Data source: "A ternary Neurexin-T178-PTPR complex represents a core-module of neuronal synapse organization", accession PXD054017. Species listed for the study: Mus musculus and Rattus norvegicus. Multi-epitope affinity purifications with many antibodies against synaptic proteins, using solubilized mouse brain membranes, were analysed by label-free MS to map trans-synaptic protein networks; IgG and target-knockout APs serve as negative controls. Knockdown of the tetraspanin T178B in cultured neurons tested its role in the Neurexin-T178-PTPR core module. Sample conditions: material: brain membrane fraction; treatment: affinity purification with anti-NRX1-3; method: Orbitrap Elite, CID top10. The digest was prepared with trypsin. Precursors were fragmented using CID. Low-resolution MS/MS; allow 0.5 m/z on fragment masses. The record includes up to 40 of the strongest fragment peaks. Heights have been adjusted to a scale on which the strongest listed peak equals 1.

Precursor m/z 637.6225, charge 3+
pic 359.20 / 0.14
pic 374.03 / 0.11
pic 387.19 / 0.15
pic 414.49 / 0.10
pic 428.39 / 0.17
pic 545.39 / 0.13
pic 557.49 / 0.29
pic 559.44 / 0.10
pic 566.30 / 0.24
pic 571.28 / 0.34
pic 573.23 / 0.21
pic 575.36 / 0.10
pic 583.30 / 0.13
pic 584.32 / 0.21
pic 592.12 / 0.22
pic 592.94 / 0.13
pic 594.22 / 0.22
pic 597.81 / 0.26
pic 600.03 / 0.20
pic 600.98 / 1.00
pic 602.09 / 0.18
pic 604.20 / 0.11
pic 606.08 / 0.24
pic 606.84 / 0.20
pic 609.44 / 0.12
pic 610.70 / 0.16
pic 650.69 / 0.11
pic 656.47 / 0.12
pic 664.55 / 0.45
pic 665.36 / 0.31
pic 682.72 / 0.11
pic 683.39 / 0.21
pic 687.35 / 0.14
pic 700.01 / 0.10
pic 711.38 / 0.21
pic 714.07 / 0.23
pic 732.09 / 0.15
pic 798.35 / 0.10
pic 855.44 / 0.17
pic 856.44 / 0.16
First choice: ASYYVVSGNDPANGEPS(fo)R (less likely)
What each peak is: y(13)^2 at 664.55, y(11)^2 at 571.28, b(5)-H2O at 566.30, y(14)^2 at 714.07, b(6) at 683.39, b(5) at 584.32, y(5) at 573.23, y(8) at 855.44, y(8)^2 at 428.39, y(3) at 387.19, y(6) at 687.35